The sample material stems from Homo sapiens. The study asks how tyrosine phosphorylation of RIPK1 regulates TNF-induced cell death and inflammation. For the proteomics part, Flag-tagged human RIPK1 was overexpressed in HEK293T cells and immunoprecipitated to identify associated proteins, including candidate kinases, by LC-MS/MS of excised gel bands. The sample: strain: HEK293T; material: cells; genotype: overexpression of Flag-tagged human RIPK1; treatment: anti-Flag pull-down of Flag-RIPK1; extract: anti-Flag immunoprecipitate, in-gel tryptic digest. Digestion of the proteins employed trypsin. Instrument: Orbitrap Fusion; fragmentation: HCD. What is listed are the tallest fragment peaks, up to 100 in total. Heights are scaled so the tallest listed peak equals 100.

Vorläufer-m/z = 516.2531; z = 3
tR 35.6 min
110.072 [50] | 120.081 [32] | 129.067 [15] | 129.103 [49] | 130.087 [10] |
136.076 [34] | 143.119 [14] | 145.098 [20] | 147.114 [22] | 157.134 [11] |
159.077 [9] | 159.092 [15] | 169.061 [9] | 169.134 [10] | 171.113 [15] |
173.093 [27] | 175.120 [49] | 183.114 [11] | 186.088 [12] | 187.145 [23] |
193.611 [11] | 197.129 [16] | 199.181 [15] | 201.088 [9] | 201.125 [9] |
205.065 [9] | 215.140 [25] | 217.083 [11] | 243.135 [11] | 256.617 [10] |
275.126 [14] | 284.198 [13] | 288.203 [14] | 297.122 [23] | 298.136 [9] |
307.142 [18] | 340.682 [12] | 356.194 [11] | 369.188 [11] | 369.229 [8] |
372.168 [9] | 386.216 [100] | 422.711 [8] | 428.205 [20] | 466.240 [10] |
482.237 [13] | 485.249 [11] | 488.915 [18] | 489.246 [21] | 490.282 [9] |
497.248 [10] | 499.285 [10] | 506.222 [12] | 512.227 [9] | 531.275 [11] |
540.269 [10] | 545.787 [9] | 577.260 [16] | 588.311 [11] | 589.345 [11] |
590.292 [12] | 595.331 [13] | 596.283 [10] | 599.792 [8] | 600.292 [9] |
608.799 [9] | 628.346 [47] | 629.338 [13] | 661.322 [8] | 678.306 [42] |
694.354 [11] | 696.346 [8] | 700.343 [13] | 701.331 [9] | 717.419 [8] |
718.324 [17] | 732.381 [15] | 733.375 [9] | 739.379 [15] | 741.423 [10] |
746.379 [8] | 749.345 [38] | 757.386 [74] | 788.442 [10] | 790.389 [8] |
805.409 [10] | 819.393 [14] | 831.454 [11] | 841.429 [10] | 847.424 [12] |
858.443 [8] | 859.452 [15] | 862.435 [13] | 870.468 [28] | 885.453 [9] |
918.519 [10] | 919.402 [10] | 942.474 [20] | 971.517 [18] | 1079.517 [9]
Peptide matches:
* M[+15.9949]GAYHTIELEPNR [near certain]
Monoisotopic mass: 1545.7246 Da
Cleavages seen: 7 of 12
Protein match: Protein pelota homolog (PELO, Q9BRX2)
Protein positions: 96-108
Neutral mass: 1545.737 Da
Order not fixed by the main ion series: M1-G2, A3-H5, L9-E10, P11-N12
Peak assignments:
m/z 110.07: immonium H
m/z 136.08: immonium Y
m/z 175.12: y1
m/z 193.61: y3^2+
m/z 205.07: b2
m/z 369.19: y3-NH3
m/z 372.17: internal-AYH
m/z 386.22: y3
m/z 497.25: y4-H2O
m/z 512.23: b5-CH4SO
m/z 545.79: y9-H2O^2+
m/z 628.35: y5
m/z 678.31: b12-NH3^2+
m/z 739.38: y6-H2O
m/z 757.39: y6
m/z 870.47: y7
m/z 919.40: b8
m/z 971.52: y8